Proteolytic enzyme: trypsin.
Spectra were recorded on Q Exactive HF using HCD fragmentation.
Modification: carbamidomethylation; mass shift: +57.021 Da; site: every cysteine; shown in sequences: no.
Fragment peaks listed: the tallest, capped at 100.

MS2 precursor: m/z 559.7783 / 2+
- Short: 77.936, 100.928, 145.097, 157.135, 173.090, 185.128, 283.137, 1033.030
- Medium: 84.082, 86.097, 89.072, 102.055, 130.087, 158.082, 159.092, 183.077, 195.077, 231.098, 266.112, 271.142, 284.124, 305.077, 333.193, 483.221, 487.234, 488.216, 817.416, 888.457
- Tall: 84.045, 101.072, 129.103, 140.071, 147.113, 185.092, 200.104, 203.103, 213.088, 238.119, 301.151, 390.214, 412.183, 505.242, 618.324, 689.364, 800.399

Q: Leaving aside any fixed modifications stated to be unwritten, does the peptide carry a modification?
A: Yes, the peptide carries deamidation on N7.

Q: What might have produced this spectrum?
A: {"ETAQAIN[+0.9840]GWK": "99%"}

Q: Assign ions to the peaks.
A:
ion	m/z
immonium E-H2O	84.045
immonium K-NH3	84.082
immonium L/I	86.097
immonium Q	101.072
a1	102.055
y1-H2O	129.103
y1-NH3	130.087
TA-CO internal	145.097
y1	147.113
AI-CO internal	157.135
immonium W	159.092
TA internal	173.090
AI internal	185.128
AQ internal	200.104
a2	203.103
b2-H2O	213.088
b2	231.098
AQA internal	271.142
b3-H2O	284.124
y5-NH3^2	301.151
y2	333.193
y3	390.214
b4-H2O	412.183
b5-H2O	483.221
y4-H2O	487.234
y4-NH3	488.216
y4	505.242
y5	618.324
y6	689.364
y7-NH3	800.399
y7	817.416
y8	888.457

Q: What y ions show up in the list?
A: y1, y2, y3, y4, y5, y6, y7 and y8.

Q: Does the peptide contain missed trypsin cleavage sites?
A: No.

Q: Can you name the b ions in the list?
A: b2.

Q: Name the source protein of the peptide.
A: Large ribosomal subunit protein uL22 (SMACR_02562, A0A8S8ZDH9), residues 31 to 40.